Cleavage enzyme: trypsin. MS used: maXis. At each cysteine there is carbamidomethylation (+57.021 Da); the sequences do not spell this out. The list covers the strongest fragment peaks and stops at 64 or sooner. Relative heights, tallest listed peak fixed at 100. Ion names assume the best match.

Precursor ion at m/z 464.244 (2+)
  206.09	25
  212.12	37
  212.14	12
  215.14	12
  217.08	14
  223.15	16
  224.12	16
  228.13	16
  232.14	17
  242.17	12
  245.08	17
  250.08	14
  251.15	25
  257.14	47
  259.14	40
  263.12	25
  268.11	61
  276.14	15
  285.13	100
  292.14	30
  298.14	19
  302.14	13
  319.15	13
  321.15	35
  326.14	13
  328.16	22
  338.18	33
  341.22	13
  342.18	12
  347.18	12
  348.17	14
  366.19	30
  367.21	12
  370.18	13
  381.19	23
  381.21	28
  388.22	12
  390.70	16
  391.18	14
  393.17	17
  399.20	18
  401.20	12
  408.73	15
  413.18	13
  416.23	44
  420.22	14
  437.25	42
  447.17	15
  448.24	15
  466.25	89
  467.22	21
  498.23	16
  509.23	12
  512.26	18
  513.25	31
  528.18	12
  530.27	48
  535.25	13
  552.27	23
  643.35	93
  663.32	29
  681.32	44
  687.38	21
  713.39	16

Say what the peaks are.
* 232.14 = y2
* 416.23 = y4
* 530.27 = y5
* 643.35 = y6
* 285.13 = b2
* 512.26 = b4
* 302.14 = y3-NH3
* 399.20 = y4-NH3
* 513.25 = y5-NH3
* 257.14 = a2

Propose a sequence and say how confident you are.
#1 FHLNPSGR (99%)